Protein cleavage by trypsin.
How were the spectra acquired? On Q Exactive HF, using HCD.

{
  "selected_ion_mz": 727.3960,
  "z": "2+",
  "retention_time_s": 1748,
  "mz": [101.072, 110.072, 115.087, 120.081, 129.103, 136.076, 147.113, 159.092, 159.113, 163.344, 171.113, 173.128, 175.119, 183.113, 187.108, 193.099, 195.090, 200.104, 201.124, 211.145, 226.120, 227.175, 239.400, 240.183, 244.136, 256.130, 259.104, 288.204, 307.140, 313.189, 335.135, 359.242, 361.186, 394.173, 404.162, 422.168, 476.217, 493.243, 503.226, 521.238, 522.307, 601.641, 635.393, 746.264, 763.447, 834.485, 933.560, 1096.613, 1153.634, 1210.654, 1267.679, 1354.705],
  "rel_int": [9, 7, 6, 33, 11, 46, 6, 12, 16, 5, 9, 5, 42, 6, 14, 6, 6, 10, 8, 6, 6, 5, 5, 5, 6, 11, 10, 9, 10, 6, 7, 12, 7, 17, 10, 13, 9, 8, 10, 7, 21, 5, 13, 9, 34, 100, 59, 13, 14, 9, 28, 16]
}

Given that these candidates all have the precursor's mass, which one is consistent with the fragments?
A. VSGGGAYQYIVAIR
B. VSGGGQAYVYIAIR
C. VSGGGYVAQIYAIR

VSGGGYVAQIYAIR, listed as C.

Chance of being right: 99%
Labelled peaks:
y7+ 834.485
y8+ 933.560
Imm-Y 136.076
y1+ 175.119
y6+ 763.447
y12+ 1267.679
y4+ 522.307
y13+ 1354.705
a2+ 159.113
b2+ 187.108
y10+ 1153.634
y9+ 1096.613
y5+ 635.393
y3+ 359.242
b6-H2O+ 503.226
internal-AQ 200.104
internal-SGGG 259.104
y2+ 288.204
y11+ 1210.654
internal-VA 171.113
Imm-Q 101.072
a6+ 493.243
internal-GGGY 335.135
b6+ 521.238
b3-H2O+ 226.120
internal-AQI 313.189